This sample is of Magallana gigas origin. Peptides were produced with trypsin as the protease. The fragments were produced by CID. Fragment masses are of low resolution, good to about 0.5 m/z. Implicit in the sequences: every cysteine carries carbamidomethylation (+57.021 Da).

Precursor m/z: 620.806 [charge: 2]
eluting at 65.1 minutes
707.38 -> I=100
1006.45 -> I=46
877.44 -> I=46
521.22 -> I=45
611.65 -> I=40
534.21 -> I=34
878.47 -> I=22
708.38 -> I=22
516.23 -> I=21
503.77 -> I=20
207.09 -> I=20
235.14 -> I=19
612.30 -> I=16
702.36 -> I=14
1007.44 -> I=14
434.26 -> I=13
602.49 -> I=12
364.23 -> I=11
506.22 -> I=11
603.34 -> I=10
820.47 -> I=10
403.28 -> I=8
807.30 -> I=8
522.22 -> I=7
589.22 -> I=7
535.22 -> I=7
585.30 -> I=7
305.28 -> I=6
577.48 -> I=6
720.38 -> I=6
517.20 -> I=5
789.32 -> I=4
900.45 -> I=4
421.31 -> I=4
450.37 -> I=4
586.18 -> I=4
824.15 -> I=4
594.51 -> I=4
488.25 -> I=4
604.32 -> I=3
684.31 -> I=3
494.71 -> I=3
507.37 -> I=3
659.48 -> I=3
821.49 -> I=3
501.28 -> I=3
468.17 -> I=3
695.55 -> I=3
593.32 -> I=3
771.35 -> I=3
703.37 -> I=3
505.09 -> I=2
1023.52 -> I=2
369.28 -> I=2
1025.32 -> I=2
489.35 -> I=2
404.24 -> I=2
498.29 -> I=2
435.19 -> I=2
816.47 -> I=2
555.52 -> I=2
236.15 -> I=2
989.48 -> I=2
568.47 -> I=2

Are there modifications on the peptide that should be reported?
Modifications to report: none.

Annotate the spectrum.
305.28 = y3 +SAK; 434.26 = y4 +E; 521.22 = y5 +S; 707.38 = y7 +SV; 820.47 = y8 +L; 877.44 = y9 +G; 1006.45 = y10 +E; 503.77 = y10++; 235.14 = b2 +SF; 364.23 = b3 +E; 421.31 = b4 +G; 534.21 = b5 +L; 720.38 = b7 +SV; 807.30 = b8 +S; 1023.52 = b10 +ES; 989.48 = y10-NH3; 403.28 = b4-H2O; 516.23 = b5-H2O; 702.36 = b7-H2O; 789.32 = b8-H2O; 207.09 = a2; 506.22 = a5; 593.32 = a6; 611.65 = prec-H2O++; 404.24 = b4-H2O 13C; 435.19 = y4 13C; 522.22 = y5 13C; 535.22 = b5 13C; 703.37 = b7-H2O 13C; 708.38 = y7 13C; 821.49 = y8 13C; 878.47 = y9 13C; 1007.44 = y10 13C

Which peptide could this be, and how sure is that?
1. SFEGLSVSESAK [99%]

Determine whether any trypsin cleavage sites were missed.
No, none.

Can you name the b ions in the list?
b2, b3, b4, b5, b7, b8 and b10.